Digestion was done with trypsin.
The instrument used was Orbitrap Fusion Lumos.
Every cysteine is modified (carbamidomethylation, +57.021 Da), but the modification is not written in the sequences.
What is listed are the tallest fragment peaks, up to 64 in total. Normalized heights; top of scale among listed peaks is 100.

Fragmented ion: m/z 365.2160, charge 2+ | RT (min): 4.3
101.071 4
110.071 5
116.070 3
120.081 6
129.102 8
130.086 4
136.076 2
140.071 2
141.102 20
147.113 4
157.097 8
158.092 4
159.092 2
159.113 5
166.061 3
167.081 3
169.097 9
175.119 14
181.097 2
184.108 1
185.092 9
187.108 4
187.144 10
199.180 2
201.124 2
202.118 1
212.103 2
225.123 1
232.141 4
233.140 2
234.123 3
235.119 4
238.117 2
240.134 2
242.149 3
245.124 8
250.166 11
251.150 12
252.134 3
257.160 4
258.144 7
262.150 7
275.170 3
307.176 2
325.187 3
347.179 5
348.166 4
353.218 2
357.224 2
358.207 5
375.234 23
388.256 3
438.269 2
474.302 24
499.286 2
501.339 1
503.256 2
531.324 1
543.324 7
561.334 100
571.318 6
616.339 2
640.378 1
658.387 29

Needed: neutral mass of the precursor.
Computed: 728.417 Da. Method: (m/z − 1.00728) × 2.

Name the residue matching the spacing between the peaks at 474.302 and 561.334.
For a gap of 87.032, the match is serine (S), with residue mass 87.032.

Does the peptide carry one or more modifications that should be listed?
Modifications to report: none.

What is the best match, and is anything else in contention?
{"APSVISR": "99%"}

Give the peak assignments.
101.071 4 none
110.071 5 none
116.070 3 none
120.081 6 none
129.102 8 none
130.086 4 none
136.076 2 none
140.071 2 none
141.102 20 a2
147.113 4 none
157.097 8 internal-PS-CO
158.092 4 y1-NH3
159.092 2 none
159.113 5 internal-SV-CO
166.061 3 none
167.081 3 internal-PS-H2O
169.097 9 b2
175.119 14 y1
181.097 2 none
184.108 1 none
185.092 9 internal-PS
187.108 4 internal-SV
187.144 10 none
199.180 2 none
201.124 2 internal-IS
202.118 1 none
212.103 2 none
225.123 1 none
232.141 4 none
233.140 2 none
234.123 3 none
235.119 4 none
238.117 2 b3-H2O
240.134 2 none
242.149 3 none
245.124 8 y2-NH3
250.166 11 none
251.150 12 none
252.134 3 none
257.160 4 none
258.144 7 none
262.150 7 y2
275.170 3 none
307.176 2 none
325.187 3 none
347.179 5 none
348.166 4 none
353.218 2 none
357.224 2 y3-H2O
358.207 5 y3-NH3
375.234 23 y3
388.256 3 none
438.269 2 none
474.302 24 y4
499.286 2 none
501.339 1 none
503.256 2 none
531.324 1 none
543.324 7 y5-H2O
561.334 100 y5
571.318 6 none
616.339 2 none
640.378 1 y6-H2O
658.387 29 y6

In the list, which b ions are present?
b2.